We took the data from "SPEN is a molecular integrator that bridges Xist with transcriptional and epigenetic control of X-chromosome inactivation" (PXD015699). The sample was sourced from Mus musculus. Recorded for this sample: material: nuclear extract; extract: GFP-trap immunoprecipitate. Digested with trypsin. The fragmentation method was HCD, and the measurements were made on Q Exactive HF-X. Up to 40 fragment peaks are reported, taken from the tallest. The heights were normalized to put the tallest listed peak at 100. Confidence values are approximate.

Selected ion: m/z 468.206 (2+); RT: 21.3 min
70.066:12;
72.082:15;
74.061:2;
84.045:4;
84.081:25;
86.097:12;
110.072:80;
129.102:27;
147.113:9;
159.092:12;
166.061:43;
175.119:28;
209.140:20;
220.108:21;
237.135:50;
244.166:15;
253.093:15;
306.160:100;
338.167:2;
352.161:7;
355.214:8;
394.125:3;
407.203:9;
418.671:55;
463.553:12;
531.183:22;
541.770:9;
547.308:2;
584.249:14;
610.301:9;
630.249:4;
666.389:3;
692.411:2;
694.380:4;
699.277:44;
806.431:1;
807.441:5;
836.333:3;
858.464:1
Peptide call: VHDYDMR (confident)
Elemental formula: C39H58N12O13S; Calculated mass: 934.3967 Da; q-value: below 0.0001; Protein match: YTH domain-containing protein 1 (Ythdc1, E9Q5K9); Protein's organism: Mus musculus; Precursor neutral mass: 934.397 Da; Stretches of unproven order: Y4-D5
Assigned peaks: 72.08 imm V, 110.07 imm H, 175.12 y1, 209.14 a2, 237.14 b2, 253.09 internal-HD, 306.16 y2, 352.16 b3, 394.13 internal-DYD, 418.67 y6(2+), 531.18 internal-HDYD, 584.25 y4, 630.25 b5, 699.28 y5, 836.33 y6